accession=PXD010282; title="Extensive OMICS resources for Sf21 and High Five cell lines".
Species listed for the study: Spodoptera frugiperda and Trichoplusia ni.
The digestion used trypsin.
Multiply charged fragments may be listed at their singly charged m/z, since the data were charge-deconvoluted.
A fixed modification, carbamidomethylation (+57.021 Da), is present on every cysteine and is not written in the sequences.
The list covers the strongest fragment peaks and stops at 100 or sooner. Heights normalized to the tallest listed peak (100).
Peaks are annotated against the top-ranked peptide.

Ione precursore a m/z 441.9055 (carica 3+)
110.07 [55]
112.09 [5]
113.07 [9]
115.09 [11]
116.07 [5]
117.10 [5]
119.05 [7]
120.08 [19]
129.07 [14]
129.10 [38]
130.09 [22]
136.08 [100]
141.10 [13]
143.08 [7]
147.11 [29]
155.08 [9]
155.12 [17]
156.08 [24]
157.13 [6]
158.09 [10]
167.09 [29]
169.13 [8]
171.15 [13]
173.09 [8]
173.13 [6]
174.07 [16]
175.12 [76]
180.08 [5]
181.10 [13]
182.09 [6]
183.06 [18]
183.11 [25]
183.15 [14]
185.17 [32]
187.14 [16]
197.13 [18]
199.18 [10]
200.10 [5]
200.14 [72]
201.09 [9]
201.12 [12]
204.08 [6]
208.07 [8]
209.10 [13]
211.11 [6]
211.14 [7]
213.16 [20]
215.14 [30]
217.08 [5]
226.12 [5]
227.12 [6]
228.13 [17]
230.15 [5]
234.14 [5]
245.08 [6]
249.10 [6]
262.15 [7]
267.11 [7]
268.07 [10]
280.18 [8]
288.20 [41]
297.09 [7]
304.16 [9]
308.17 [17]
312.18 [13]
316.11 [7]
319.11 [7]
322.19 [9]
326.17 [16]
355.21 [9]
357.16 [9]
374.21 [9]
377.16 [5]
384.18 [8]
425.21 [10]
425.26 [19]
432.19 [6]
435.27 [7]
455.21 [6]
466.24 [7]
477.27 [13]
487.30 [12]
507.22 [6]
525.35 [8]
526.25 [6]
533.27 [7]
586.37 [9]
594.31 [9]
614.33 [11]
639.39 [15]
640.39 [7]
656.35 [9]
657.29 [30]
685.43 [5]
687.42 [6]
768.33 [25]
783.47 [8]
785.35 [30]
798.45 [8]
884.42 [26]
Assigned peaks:
| m/z | ion |
|---|---|
| 175.12 | y1+ +R |
| 304.16 | y2+ +E |
| 657.29 | y5+ +SEH |
| 785.35 | y6+ +Q |
| 884.42 | y7+ +V |
| 228.13 | b2+ +NI |
| 158.09 | y1-NH3+ |
| 768.33 | y6-NH3+ |
| 384.18 | y6-H2O++ |
| 211.11 | b2-NH3+ |
| 200.14 | a2+ |
| 110.07 | H immonium |
| 112.09 | R-NH3 immonium |
Top hit: NILVVQSEHER (99%)
Modifications: none; Error: +0.3 ppm; Intensity explained: 25%; Backbone bonds with an ion: 6 of 10; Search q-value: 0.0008; Measured neutral mass: 1322.695 Da; Order not shown by the fragments: N1-I2, L3-V4, S7-H9